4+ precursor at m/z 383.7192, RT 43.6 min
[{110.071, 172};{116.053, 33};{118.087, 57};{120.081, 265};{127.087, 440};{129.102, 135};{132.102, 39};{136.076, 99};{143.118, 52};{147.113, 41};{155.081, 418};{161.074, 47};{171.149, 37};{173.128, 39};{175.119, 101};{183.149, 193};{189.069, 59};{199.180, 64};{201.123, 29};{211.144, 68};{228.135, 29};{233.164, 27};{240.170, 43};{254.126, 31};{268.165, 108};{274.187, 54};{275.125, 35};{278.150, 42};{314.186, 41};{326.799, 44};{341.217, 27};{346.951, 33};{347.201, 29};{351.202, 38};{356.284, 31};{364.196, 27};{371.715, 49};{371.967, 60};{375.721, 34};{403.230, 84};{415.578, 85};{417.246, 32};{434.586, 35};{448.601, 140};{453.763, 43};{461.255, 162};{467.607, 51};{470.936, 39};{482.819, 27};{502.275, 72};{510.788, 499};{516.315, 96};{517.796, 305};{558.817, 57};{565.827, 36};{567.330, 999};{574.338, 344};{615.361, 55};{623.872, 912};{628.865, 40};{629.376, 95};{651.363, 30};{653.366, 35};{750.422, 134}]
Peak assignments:
H immonium: 110.071
y1: 118.087
int(GP-28): 127.087
int(GP): 155.081
a2: 161.074
int(PL-28): 183.149
b2: 189.069
int(PL): 211.144
int(IN): 228.135
int(GPL): 268.165
y2: 274.187
int(LIN): 341.217
y3: 403.230
y11^3: 448.601
y7^2: 453.763
y12^3: 467.607
y8-17^2: 502.275
y8^2: 510.788
y4: 516.315
y9-17^2: 558.817
y9^2: 567.330
y10-17^2: 615.361
y10^2: 623.872
y5: 653.366
y6: 750.422
Sequence: MGPLINRPHLERV
Probability: 99%
Mods: none; Cleavages seen: 12 of 12; Source protein: 4-trimethylaminobutyraldehyde dehydrogenase (ALDH9A1, P49189)

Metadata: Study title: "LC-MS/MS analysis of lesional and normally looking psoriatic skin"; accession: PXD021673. The sample originates from Homo sapiens. Sample details: material: healthy skin; clinical group: healthy volunteer. Proteins were proteolysed with trypsin. Instrument: Q Exactive; fragmentation: HCD.